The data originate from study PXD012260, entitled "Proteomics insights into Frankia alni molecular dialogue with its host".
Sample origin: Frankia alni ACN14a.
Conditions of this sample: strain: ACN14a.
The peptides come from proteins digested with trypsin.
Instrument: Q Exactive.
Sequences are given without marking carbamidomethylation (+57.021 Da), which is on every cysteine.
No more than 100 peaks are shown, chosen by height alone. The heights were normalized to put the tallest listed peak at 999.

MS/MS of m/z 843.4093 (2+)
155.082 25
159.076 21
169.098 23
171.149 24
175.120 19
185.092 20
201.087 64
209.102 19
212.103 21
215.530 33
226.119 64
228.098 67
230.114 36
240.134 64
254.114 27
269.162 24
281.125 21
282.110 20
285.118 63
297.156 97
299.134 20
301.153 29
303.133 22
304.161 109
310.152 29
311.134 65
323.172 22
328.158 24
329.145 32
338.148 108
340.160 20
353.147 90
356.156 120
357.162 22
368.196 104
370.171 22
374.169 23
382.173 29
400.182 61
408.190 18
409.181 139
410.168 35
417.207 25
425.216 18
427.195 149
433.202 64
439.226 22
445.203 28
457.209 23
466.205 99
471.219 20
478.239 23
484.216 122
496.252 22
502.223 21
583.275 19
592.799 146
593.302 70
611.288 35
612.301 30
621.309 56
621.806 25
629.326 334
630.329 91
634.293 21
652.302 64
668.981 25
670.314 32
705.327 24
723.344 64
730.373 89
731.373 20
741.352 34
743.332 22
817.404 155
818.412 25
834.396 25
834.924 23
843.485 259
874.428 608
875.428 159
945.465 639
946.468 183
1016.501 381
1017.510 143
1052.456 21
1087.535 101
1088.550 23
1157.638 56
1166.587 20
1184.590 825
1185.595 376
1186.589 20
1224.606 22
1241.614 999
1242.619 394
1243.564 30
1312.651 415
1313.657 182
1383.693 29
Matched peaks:
internal-GP	155.082
internal-TG	159.076
internal-PA	169.098
internal-TGA-H2O	212.103
internal-AGP	226.119
b3-H2O	228.098
internal-TGA	230.114
internal-PAA	240.134
b4-H2O	285.118
internal-AAGP	297.156
internal-TGAA	301.153
b4	303.133
y2	304.161
b5-H2O	356.156
b5-H2O isotope	357.162
b5	374.169
a6	417.207
b6-H2O	427.195
y3	433.202
b6	445.203
b7-H2O	484.216
b7	502.223
y12++	592.799
y12++ isotope	593.302
y5-NH3	612.301
y13++	621.309
y13++ isotope	621.806
y5	629.326
y5 isotope	630.329
b9-H2O	652.302
b9	670.314
b10-H2O	723.344
y6	730.373
y6 isotope	731.373
b10	741.352
y7	817.404
y7 isotope	818.412
precursor-H2O++	834.396
y8	874.428
y8 isotope	875.428
y9	945.465
y9 isotope	946.468
y10	1016.501
y10 isotope	1017.510
y11	1087.535
y12-H2O	1166.587
y12	1184.590
y12 isotope	1185.595
y12 2nd isotope	1186.589
y13	1241.614
y13 isotope	1242.619
y14	1312.651
y14 isotope	1313.657
y15	1383.693
Best hit: GSTGAAGPAAAGSTPVERE [secure]
PTMs: none
Chemical formula: C68H112N22O28
Monoisotopic mass: 1684.8016 Da
Precursor error: +1.4 ppm
Share of listed intensity explained: 81%
Cleavages seen: 13 of 18
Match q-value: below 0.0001
Order not fixed by the main ion series: G1-G4, P15-V16, R18-E19